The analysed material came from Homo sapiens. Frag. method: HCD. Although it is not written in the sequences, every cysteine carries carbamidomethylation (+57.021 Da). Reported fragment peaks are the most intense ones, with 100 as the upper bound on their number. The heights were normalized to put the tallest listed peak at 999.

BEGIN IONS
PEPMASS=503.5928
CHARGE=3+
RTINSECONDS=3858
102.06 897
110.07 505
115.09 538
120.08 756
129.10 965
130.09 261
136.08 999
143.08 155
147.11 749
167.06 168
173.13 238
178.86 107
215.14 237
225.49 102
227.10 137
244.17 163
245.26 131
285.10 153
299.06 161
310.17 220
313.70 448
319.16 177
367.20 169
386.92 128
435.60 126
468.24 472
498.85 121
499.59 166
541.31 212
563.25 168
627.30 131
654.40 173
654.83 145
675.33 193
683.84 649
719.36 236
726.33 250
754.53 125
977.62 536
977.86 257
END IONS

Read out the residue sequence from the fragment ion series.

For precursor m/z 503.5928 and charge 3+: neutral mass 1507.757 Da.

y series, reading in from the C-terminus, initial value water plus a proton (19.018):
y1 147.11: +128.09 = K
y2 310.17: +163.06 = Y
y3 367.20: +57.03 = G
y4 468.24: +101.04 = T
y6 726.33: +258.09 = perhaps E + E
What remains between the final y ion and the whole peptide (MH+)? 782.43 = a gap, left open

Take a proton (1.007) as the start and read the b series from the N-terminus:
b2 143.08: +142.07 = perhaps A + A
b ion 541.31: +398.23 = a gap, left open
b ion 654.40: +113.09 = L/I

From b 654.40, y 726.33 and the neutral mass: 129.04 = E

The steps fix [142.07 Da][398.23 Da]LE[258.09 Da]TGYK, where a mass stands for residues that they leave open. L is written for L/I.

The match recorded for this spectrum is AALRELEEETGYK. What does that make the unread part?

The gap of 142.07 is AA, calculated 142.074.
The gap of 398.23 is LRE, calculated 398.228.
The gap of 258.09 is EE, calculated 258.085.
Its calculated mass is 1507.752 Da, and the precursor gives 1507.757.

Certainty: confident
Ions assigned:
Imm-E 102.06
a2 115.09
y1-H2O 129.10
y1-NH3 130.09
Imm-Y 136.08
b2 143.08
y1 147.11
y2 310.17
y3 367.20
y4 468.24
b5 541.31
y10(2+) 627.30
b6 654.40
y11-NH3(2+) 675.33
y11(2+) 683.84
y12(2+) 719.36
y6 726.33